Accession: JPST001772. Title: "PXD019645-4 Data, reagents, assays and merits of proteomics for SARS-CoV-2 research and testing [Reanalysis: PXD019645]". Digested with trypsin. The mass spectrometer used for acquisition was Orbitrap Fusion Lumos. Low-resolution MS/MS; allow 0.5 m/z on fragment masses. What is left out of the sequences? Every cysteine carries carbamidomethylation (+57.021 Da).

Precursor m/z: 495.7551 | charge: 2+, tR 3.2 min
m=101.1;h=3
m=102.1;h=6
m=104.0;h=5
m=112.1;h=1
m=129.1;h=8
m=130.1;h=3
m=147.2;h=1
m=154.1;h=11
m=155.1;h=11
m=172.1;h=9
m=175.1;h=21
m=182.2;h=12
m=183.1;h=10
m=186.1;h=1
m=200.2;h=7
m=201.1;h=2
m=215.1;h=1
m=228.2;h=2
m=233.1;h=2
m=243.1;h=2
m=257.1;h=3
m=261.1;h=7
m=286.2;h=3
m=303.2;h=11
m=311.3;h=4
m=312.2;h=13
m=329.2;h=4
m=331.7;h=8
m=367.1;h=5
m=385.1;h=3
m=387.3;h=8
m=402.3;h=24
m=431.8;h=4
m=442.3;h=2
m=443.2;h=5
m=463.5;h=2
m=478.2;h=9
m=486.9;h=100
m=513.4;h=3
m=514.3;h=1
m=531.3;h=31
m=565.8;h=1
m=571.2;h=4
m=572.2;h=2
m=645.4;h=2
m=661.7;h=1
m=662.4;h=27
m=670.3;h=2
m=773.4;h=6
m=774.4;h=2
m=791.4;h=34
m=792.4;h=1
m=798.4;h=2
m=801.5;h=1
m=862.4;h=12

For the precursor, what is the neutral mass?
First m/z − 1.00728, then × 2: 989.496 Da.

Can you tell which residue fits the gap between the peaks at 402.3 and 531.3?
The two peaks differ by 129.0; this matches glutamate (E), residue mass 129.0.

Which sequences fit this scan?
QAEMEVKR
Reliability: very strong

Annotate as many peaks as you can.
101.1 is a1; 104.0 is Imm-M; 172.1 is a2; 175.1 is y1; 182.2 is b2-18; 200.2 is b2; 286.2 is y2-17; 303.2 is y2; 311.3 is b3-18; 312.2 is b3-17; 329.2 is b3; 331.7 is y5(2+); 387.3 is y6-18(2+); 402.3 is y3; 431.8 is y7(2+); 442.3 is b4-18; 443.2 is b4-17; 486.9 is parent-18(2+); 513.4 is y4-18; 531.3 is y4; 571.2 is b5-18; 662.4 is y5; 670.3 is b6-18; 773.4 is y6-18; 791.4 is y6; 792.4 is y6 iso1; 798.4 is b7-18; 862.4 is y7

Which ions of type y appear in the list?
y1, y2, y3, y4, y5, y6 and y7.

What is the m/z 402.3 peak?
The peak at m/z 402.3 is assigned to y3, which represents the last 3 residues (VKR), charge 1+.

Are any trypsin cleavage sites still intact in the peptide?
The number of missed sites is 1: after K7.